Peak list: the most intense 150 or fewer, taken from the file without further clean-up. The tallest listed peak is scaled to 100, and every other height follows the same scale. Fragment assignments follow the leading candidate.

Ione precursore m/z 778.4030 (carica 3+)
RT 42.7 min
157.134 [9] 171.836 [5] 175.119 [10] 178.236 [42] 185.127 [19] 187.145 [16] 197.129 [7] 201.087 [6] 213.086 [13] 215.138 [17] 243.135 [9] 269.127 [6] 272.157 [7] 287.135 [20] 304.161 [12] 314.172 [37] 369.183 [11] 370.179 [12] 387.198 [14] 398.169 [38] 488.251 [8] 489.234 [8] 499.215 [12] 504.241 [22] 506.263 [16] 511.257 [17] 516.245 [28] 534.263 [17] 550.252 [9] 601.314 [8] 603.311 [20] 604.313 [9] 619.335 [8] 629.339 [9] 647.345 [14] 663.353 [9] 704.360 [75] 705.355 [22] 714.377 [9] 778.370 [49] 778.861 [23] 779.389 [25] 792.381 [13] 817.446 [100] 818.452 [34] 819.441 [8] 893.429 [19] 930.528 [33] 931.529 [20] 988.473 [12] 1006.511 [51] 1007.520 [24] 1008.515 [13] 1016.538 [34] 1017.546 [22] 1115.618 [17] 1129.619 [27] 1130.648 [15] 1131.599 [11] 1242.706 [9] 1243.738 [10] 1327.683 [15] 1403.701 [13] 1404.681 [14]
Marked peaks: 175.12 [y1 +R], 304.16 [y2 +E], 504.24 [y4 +AE], 603.31 [y5 +V], 704.36 [y6 +T], 817.45 [y7 +I], 930.53 [y8 +I], 1115.62 [y10 +GQ], 1327.68 [y12 +PD], 215.14 [b2 +TL], 601.31 [b5 +EKE], 893.43 [b7 +YE], 1006.51 [b8 +L], 287.14 [y2-NH3], 197.13 [b2-H2O], 187.15 [a2], 201.09 [internal-AE], 213.09 [internal-PD], 243.14 [internal-LE], 398.17 [internal-PDGQ], 550.25 [internal-EKEY], 604.31 [y5 iso1], 818.45 [y7 iso1], 931.53 [y8 iso1], 1007.52 [b8 iso1], 1008.52 [b8 iso2]
Call: TLEKEYELPDGQIITVAEER
Estimated confidence: 99%
Mods: none
Chemical formula: C102H165N25O37
Monoisotopic mass: 2332.1798 Da
Share of listed intensity explained: 50%
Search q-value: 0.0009

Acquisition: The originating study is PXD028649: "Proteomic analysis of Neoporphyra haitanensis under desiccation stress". The sample was taken from Pyropia haitanensis. Conditions of this sample: material: thalli; treatment: hydrated (control). The sample was digested using trypsin. Instrument: Orbitrap Fusion Lumos; fragmentation: HCD.